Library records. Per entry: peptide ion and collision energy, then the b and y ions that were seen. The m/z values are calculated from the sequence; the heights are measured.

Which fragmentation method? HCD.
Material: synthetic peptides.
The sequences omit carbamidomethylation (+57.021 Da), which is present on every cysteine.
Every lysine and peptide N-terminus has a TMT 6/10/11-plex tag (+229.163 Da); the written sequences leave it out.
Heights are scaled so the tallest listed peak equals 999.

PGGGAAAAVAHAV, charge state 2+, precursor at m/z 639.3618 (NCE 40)
- 189.123;20 y2
- 326.182;250 y3
- 384.244;30 b2
- 397.219;50 y4
- 441.266;70 b3
- 498.287;50 b4
- 545.304;50 b11++
- 567.325;10 y6
- 569.324;150 b5
- 580.822;20 b12++
- 640.362;360 b6
- 711.399;559 b7
- 782.436;999 b8
- 881.504;519 b9
- 952.541;519 b10

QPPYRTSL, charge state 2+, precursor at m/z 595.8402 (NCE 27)
- 219.134;50 y2
- 320.182;20 y3
- 358.229;999 b1
- 417.229;30 y7++
- 436.253;130 b5++
- 455.282;20 b2
- 476.283;10 y4
- 486.777;40 b6++
- 530.293;50 b7++
- 715.398;20 b4
- 736.399;30 y6
- 833.452;569 y7

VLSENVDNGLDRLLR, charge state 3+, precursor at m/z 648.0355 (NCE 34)
- 175.119;290 y1
- 279.198;400 y4++
- 288.203;30 y2
- 329.239;100 b1
- 401.287;40 y3
- 421.764;40 y7++
- 442.323;70 b2
- 478.785;999 y8++
- 529.355;60 b3
- 536.299;20 y9++
- 557.388;30 y4
- 585.833;20 y10++
- 642.855;90 y11++
- 658.397;150 b4
- 750.892;40 y13++
- 771.410;60 b12++
- 772.440;170 b5
- 807.434;130 y14++
- 827.952;60 b13++
- 871.509;50 b6
- 884.494;170 b14++
- 956.564;20 y8
- 986.536;230 b7
- 1385.711;20 b11

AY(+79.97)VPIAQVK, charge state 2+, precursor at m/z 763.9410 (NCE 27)
- 301.207;280 b1
- 376.276;999 y1
- 442.792;20 y6++
- 475.344;400 y2
- 492.326;10 y7++
- 544.237;260 b2
- 603.403;320 y3
- 643.305;979 b3
- 674.440;619 y4
- 740.358;20 b4
- 787.524;30 y5
- 853.442;360 b5
- 884.577;629 y6
- 924.479;160 b6
- 983.645;80 y7
- 1052.538;120 b7
- 1151.606;180 b8
- 1226.675;60 y8

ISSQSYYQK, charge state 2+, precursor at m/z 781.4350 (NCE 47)
- 343.254;999 b1
- 376.276;749 y1
- 430.286;619 b2
- 504.334;330 y2
- 517.318;360 b3
- 645.377;420 b4
- 667.398;220 y3
- 732.409;410 b5
- 830.461;60 y4
- 895.472;100 b6
- 917.493;50 y5
- 1045.552;10 y6
- 1058.536;40 b7

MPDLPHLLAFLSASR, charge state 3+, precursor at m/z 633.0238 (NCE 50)
- 175.119;90 y1
- 262.151;20 y2
- 361.211;310 b1
- 420.220;30 y4
- 458.263;10 b2
- 460.747;30 b6++
- 533.304;20 y5
- 573.290;999 b3
- 680.373;20 y6
- 686.374;390 b4
- 751.410;40 y7
- 783.427;10 b5
- 864.494;40 y8
- 977.578;20 y9

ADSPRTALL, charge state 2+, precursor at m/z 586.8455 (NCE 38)
- 132.102;70 y1
- 245.186;180 y2
- 301.207;190 b1
- 378.714;310 b5++
- 416.234;999 b2
- 429.238;90 b6++
- 464.756;180 b7++
- 503.266;330 b3
- 521.298;230 b8++
- 573.372;20 y5
- 600.319;20 b4
- 670.425;100 y6
- 757.457;799 y7
- 872.484;80 y8

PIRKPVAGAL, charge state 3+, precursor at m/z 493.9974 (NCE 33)
- 132.102;999 y1
- 203.139;444 y2
- 260.160;69 y3
- 298.708;166 b3++
- 331.198;97 y4
- 477.337;513 b4++
- 527.319;277 y6
- 575.397;166 b6++
- 610.916;166 b7++
- 639.427;610 b8++
- 674.945;652 b9++